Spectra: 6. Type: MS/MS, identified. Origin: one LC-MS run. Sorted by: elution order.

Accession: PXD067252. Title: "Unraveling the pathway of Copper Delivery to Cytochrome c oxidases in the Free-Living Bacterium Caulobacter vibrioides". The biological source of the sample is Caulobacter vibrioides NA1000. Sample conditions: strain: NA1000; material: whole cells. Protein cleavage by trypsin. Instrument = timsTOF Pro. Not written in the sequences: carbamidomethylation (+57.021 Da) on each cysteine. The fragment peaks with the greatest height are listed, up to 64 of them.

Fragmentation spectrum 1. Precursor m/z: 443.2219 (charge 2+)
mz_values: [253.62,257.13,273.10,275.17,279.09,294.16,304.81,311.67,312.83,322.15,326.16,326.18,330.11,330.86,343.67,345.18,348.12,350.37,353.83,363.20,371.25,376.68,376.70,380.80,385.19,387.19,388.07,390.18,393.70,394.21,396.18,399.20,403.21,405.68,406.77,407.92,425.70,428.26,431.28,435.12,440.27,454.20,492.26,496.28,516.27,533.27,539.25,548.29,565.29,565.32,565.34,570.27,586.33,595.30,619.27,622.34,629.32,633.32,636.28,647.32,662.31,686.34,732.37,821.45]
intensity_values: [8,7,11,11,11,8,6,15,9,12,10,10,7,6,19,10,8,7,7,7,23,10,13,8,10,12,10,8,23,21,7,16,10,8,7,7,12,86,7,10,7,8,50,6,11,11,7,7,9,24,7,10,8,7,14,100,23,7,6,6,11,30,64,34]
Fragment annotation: b3 = 257.13; y2 = 322.15; y6++ = 343.67; y7-NH3++ = 399.20; y4-CH4SO = 428.26; y4 = 492.26; y5-CH4SO = 565.32; y6-CH4SO = 622.34; y5 = 629.32; b7-CH4SO = 647.32; y6 = 686.34
Sequence: AQGHGLM[+15.9949]R (secure, 99%)
Matched intensity: 39%
Residues the ladder does not order: A1-Q2, G5-L6, M7-R8

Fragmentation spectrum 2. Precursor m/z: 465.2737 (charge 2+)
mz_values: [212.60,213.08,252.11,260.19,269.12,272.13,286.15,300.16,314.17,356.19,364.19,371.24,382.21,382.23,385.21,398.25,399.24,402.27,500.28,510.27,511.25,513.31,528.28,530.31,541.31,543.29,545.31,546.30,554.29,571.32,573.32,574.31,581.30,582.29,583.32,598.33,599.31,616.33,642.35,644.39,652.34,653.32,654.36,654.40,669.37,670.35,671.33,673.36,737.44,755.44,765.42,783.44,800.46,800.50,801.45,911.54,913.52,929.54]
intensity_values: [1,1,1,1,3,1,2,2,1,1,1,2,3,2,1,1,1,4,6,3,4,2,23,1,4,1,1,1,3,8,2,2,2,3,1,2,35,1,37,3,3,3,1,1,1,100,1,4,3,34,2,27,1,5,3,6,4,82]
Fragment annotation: y2 = 260.19; b2-NH3 = 269.12; internal EAA = 272.13; b2 = 286.15; b5++ = 300.16; internal LEA = 314.17; a3 = 371.24; b3-NH3 = 382.21; internal LEAA = 385.21; b3 = 399.24; y4 = 402.27; a4 = 500.28; b4-H2O = 510.27; b4-NH3 = 511.25; y5-H2O = 513.31; b4 = 528.28; a5 = 571.32; b5-H2O = 581.30; b5-NH3 = 582.29; b5 = 599.31; a6 = 642.35; y6 = 644.39; b6-H2O = 652.34; b6-NH3 = 653.32; b6 = 670.35; a7 = 755.44; b7-H2O = 765.42; b7 = 783.44; y7 = 800.50; precursor = 929.54
Sequence: ERLEAAIK (secure, 99%)
Matched intensity: 88%
Residues the ladder does not order: none

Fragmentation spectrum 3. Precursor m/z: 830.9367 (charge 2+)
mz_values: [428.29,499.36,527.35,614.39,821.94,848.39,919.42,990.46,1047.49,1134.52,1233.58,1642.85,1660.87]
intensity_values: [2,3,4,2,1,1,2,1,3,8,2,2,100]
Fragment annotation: b4 = 428.29; a5 = 499.36; b5 = 527.35; b6 = 614.39; precursor-H2O++ = 821.94; y7 = 848.39; y8 = 919.42; y9 = 990.46; y10 = 1047.49; y11 = 1134.52; y12 = 1233.58; precursor = 1660.87
Sequence: KVSLVSGAACAEALER (probable, 90%)
Matched intensity: 99%
Residues the ladder does not order: K1-L4, C10-R16

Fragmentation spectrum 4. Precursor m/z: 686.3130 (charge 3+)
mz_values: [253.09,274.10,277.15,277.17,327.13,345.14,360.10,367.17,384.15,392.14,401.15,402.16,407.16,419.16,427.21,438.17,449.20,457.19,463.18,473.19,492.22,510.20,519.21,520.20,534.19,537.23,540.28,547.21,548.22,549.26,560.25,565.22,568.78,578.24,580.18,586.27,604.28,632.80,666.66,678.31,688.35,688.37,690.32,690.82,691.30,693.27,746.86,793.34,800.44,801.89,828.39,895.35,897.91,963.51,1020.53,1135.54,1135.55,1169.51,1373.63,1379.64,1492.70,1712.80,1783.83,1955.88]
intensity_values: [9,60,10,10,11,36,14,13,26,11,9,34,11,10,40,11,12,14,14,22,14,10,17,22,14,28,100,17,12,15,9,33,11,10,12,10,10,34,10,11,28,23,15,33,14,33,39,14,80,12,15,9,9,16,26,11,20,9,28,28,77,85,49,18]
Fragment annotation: b3 = 274.10; b4-H2O = 327.13; b4 = 345.14; b5-H2O = 384.15; b5 = 402.16; internal DAGY = 407.16; y3 = 427.21; internal GYLD = 449.20; internal LDED = 473.19; a6 = 537.23; y4 = 540.28; b6-H2O = 547.21; b6 = 565.22; y10++ = 632.80; b7 = 678.31; y11++ = 690.32; y12++ = 746.86; b8 = 793.34; y6 = 800.44; y13++ = 828.39; y7 = 963.51; y8 = 1020.53; y9 = 1135.55; y11 = 1379.64; y12 = 1492.70; y14 = 1712.80; y15 = 1783.83; y17 = 1955.88
Sequence: TGDAGYLDEDGYLFIHDR (secure, 99%)
Matched intensity: 65%
Residues the ladder does not order: G2-D3, L13-F14, H16-R18

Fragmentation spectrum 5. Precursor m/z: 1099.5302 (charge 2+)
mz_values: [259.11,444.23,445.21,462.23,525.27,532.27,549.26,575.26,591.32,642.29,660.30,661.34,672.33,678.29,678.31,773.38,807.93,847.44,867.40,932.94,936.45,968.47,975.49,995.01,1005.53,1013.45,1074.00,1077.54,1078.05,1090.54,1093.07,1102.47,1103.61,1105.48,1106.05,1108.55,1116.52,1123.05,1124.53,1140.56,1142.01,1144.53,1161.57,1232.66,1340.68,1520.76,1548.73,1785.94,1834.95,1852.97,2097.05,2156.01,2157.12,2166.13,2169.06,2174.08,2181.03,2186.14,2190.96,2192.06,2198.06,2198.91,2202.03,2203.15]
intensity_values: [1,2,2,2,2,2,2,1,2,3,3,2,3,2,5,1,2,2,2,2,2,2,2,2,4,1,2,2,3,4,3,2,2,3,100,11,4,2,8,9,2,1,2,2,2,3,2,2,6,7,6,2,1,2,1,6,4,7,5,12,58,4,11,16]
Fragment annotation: b2-NH3 = 259.11; b4-H2O = 444.23; b4-NH3 = 445.21; b4 = 462.23; y4 = 532.27; b5 = 549.26; b6-H2O = 660.30; b6 = 678.31; y7 = 867.40; y8 = 968.47; precursor-H2O++ = 1090.54; y14 = 1520.76; precursor = 2198.06
Sequence: QFSVSEPGGEVLTATYLEDR (probable, 90%)
Matched intensity: 24%
Residues the ladder does not order: Q1-V4, P7-L12, A14-Y16, L17-R20

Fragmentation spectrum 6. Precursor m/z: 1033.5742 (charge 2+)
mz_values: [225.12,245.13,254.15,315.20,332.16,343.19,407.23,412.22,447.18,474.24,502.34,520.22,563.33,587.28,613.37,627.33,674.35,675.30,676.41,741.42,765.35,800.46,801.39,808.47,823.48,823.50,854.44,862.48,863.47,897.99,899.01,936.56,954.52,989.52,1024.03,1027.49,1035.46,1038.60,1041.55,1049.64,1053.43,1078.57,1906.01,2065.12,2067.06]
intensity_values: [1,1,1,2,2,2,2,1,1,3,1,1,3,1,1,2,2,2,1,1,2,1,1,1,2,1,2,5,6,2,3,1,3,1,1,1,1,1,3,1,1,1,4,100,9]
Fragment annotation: b3-H2O = 254.15; b4 = 343.19; y3 = 407.23; y4 = 563.33; b7 = 674.35; y5 = 676.41; y6 = 823.48; y14++ = 862.48; y15++ = 897.99; y7 = 936.56; y16++ = 954.52; y8 = 1049.64
Sequence: GTLAPFSDIDLLFLRPYK (probable, 90%)
Matched intensity: 14%
Residues the ladder does not order: G1-T2, P5-S7, D8-D10, P16-K18